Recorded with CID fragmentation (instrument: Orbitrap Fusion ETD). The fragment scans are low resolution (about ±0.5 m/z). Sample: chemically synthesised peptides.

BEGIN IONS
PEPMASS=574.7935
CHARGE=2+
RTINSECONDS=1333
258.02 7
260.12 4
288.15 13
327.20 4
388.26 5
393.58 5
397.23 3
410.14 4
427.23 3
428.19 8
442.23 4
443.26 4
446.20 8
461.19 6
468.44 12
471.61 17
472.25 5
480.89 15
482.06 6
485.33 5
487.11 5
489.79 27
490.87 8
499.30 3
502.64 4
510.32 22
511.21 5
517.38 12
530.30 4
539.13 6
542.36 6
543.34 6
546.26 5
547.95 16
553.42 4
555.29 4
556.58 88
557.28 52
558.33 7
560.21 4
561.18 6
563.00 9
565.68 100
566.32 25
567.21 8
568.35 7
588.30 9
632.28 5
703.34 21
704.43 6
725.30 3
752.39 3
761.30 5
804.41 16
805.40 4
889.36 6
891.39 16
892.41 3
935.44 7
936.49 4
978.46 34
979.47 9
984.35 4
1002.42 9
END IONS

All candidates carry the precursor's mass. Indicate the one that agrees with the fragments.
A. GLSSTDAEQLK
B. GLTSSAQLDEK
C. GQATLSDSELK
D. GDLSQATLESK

A
Ion types: b and y; matched: 17 for A, 8 for B, 8 for C and 3 for D.

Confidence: confident, 99%
Matched peaks: {"y2": 260.12, "b4-H2O": 327.20, "y3": 388.26, "b5-H2O": 428.19, "b5": 446.20, "y9-H2O^2": 480.89, "y9^2": 489.79, "y4-H2O": 499.30, "y4": 517.38, "y10^2": 546.26, "b6": 561.18, "prec-H2O^2": 565.68, "y5": 588.30, "b7": 632.28, "y6": 703.34, "y6+i": 704.43, "b8": 761.30, "y7": 804.41, "y7+i": 805.40, "b9": 889.36, "y8": 891.39, "y8+i": 892.41, "y9": 978.46, "y9+i": 979.47, "b10-H2O": 984.35, "b10": 1002.42}